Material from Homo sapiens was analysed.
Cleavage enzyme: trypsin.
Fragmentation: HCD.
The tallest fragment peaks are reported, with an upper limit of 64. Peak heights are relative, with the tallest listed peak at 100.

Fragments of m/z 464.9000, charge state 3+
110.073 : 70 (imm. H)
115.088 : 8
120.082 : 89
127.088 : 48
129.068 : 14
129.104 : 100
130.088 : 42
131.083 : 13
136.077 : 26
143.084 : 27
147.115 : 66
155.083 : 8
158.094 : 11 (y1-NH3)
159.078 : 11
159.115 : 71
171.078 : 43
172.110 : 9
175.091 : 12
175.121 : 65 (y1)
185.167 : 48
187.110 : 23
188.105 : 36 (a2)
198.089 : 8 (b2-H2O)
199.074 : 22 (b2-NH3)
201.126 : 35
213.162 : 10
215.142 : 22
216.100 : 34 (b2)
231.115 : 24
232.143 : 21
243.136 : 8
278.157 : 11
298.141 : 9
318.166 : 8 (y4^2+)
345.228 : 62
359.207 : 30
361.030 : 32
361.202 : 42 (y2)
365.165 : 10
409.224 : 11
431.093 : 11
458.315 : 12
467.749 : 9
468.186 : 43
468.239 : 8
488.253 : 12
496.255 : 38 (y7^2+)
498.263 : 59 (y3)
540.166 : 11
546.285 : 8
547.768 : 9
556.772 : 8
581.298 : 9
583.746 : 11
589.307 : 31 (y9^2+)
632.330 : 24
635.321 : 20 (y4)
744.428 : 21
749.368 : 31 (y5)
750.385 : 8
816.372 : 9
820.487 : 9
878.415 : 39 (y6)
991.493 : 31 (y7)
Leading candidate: NTSVLENHHWR
Certainty: 99%
Explained intensity: 32% | Bonds covered: 8 of 10 | From protein: High affinity 3',5'-cyclic-AMP phosphodiesterase 7A (PDE7A, Q13946) | Protein positions: 277-287 | Species: Homo sapiens